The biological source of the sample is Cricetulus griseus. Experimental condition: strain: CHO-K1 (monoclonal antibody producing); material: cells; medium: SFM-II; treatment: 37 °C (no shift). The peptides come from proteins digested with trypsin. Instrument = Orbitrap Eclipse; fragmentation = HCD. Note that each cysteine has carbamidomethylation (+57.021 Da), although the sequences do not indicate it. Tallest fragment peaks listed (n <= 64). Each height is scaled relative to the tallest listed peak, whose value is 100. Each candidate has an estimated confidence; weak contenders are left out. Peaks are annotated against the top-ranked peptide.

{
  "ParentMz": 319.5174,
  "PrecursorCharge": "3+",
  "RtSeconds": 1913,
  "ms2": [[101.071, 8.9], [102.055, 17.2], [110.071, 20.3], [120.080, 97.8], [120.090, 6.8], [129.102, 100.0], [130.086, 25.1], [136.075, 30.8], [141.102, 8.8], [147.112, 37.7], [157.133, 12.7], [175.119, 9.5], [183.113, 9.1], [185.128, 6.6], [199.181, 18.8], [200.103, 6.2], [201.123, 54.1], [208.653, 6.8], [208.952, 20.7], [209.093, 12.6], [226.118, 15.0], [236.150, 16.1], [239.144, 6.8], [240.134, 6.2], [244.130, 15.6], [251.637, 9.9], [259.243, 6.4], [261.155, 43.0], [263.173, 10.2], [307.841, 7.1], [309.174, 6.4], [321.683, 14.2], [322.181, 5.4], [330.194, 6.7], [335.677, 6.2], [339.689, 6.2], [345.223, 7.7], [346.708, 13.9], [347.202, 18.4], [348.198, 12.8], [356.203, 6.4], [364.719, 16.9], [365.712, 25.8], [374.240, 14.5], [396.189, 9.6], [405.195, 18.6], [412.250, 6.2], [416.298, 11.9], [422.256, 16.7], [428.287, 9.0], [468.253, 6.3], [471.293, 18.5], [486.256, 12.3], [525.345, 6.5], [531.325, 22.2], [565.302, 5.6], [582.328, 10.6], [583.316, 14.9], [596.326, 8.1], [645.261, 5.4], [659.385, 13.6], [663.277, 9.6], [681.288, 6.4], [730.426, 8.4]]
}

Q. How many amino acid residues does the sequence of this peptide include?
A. Number of residues: 8.

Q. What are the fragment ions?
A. 147.112 is y1 +K, 261.155 is y2 +N, 374.240 is y3 +L, 471.293 is y4 +P, 236.150 is y4(2+), 364.719 is y6(2+) +KE, 486.256 is b4, 129.102 is y1-H2O, 130.086 is y1-NH3, 244.130 is y2-NH3, 582.328 is y5-H2O, 356.203 is y6-NH3(2+), 565.302 is b5-H2O, 201.123 is a2, 102.055 is imm E

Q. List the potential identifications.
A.
1) DLKEPLNK (99%)

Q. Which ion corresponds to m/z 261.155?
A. Assignment for m/z 261.155: y2, i.e. the last 2 residues (NK), charge 1+.

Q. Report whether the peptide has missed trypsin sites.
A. 1 missed, following K3.

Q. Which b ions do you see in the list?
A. b4.